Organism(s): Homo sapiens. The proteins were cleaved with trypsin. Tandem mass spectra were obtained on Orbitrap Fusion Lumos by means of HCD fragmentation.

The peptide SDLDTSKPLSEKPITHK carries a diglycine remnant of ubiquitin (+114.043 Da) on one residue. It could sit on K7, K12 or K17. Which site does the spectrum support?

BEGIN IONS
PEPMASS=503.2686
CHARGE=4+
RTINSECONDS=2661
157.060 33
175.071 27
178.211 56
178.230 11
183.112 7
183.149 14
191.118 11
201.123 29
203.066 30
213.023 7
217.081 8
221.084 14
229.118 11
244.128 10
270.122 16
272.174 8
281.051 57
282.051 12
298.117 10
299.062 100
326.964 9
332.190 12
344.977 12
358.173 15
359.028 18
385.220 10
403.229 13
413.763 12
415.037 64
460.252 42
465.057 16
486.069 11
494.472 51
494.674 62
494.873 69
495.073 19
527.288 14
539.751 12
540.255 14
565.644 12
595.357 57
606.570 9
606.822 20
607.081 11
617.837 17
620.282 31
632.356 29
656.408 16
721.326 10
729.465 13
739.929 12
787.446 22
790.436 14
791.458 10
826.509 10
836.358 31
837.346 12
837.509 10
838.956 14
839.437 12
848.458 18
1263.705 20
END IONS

Position of the modification: K12. Written out: SDLDTSKPLSEK(gg)PITHK. A modification at K12 accounts for y10^2 at 632.356 and y10 at 1263.705, whereas one at K7 does not. y3 at 385.220 and y5 at 595.357 can be matched with the modification on K12, but not with it on K17.

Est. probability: 0.99
Marked peaks: 175.071 (a2), 203.066 (b2), 385.220 (y3), 527.288 (y8^2), 565.644 (y14^3), 595.357 (y5), 632.356 (y10^2), 739.929 (y12^2), 790.436 (y13^2), 838.956 (y14-H2O^2), 839.437 (y14-NH3^2), 1263.705 (y10)